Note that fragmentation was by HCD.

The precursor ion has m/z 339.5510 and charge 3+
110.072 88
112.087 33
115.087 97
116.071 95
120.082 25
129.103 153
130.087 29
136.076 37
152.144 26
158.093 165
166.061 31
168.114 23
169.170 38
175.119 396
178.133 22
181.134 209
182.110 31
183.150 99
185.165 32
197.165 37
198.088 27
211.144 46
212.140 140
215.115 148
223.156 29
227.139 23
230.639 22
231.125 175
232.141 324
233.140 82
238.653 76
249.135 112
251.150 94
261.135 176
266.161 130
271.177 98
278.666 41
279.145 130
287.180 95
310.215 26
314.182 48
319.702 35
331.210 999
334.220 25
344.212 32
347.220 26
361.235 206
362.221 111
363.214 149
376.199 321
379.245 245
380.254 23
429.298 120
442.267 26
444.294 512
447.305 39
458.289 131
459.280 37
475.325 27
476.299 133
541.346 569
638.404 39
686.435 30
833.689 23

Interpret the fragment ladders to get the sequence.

A precursor at m/z 339.5510 with charge 3+ means a neutral mass of 1015.631 Da.

y ions: C-terminus first, starting mass water plus a proton (19.018):
y1 175.119: +156.101 = R
y2 232.141: +57.022 = G
y3 331.210: +99.069 = V
y4 444.294: +113.084 = L/I
y5 541.346: +97.052 = P
y6 638.404: +97.058 = P
From the last y ion up to MH+: 378.23 = a gap (residues unknown)

The b-ion series, read from the N-terminus, with a start of 1.007 (one proton):
b2 266.161: +265.154 = a gap consistent with H + K
b3 379.245: +113.084 = L/I
b4 476.299: +97.054 = P
b6 686.435: +210.136 = a gap consistent with L/I + P
Spacing between the final b ion and MH+ minus water: 312.19 = tentatively R + R

Sequence with mass gaps: (265.154 Da)LPPLVGR. L stands for leucine or isoleucine, which have the same mass.

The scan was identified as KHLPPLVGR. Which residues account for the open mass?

The gap of 265.154 is KH, calculated 265.154.
Calculated mass 1015.629 Da; observed 1015.631 Da.

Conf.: 99%
Interpreted peaks: y(3) at 331.210, y(5) at 541.346, y(4) at 444.294, y(1) at 175.119, y(2) at 232.141, b(3) at 379.245, b(3)-H2O at 361.235, y(1)-NH3 at 158.093, y(2)-NH3 at 215.115, b(4) at 476.299, b(4)-H2O at 458.289, b(2) at 266.161, b(2)-NH3 at 249.135, b(3)-NH3 at 362.221, internal-LP-CO at 183.150, y(5)++ at 271.177, b(5)++ at 287.180, internal-HL at 251.150, immonium H at 110.072, b(4)++ at 238.653, y(3)-NH3 at 314.182, internal-LP at 211.144, b(5)-NH3++ at 278.666, y(6) at 638.404, y(6)++ at 319.702, immonium R-NH3 at 112.087, b(6) at 686.435, internal-HL-CO at 223.156, internal-PLV at 310.215